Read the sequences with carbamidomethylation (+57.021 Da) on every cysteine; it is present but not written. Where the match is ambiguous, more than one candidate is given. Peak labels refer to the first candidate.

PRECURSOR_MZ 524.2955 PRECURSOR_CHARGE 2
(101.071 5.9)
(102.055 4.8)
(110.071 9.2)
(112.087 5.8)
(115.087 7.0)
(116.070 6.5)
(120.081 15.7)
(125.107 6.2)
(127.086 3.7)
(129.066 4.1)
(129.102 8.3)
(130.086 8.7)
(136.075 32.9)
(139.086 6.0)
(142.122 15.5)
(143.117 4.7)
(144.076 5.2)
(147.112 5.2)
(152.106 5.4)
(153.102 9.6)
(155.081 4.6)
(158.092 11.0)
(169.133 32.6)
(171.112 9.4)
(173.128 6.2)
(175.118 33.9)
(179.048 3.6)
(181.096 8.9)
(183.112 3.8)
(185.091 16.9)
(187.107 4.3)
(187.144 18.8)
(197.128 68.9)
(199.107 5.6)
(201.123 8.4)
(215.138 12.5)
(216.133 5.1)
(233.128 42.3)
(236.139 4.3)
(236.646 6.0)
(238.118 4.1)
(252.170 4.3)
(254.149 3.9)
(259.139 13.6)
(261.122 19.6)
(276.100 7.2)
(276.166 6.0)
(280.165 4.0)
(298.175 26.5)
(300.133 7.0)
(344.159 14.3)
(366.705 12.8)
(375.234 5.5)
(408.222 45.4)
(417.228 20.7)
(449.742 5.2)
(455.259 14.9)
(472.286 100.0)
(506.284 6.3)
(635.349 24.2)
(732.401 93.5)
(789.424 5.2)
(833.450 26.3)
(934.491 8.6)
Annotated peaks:
472.286	y4
732.401	y6
197.128	b2-H2O
408.222	y7-H2O²⁺
233.128	int(PY-CO)
175.118	y1
136.075	immonium Y
298.175	b3-H2O
833.450	y7
635.349	y5
417.228	y7²⁺
261.122	int(PY)
187.144	a2
455.259	y4-NH3
259.139	y2-NH3
366.705	y6²⁺
215.138	b2
158.092	y1-NH3
171.112	int(TP-CO)
181.096	int(TP-H2O)
934.491	y8
201.123	int(VT)
173.128	int(VT-CO)
236.646	y4²⁺
276.166	y2
112.087	immonium R-NH3
199.107	int(TP)
375.234	y3
183.112	int(VT-H2O)
Possible peptides:
1. LTTPYPVTR: 99%
Mods: none
Chemical formula: C48H78N12O14
Theoretical neutral mass: 1046.5760 Da
Cleavages seen: 8 of 8
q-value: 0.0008
Organism: Brugia malayi

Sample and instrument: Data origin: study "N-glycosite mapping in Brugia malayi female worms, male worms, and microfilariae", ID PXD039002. The sample was obtained from Brugia malayi. Recorded for this sample: material: microfilariae; time: microfilariae; treatment: PNGase F deglycosylation in 18O water; extract: total tryptic peptides (no enrichment). Cleavage enzyme: trypsin. Precursors were fragmented using HCD; instrument: Q Exactive.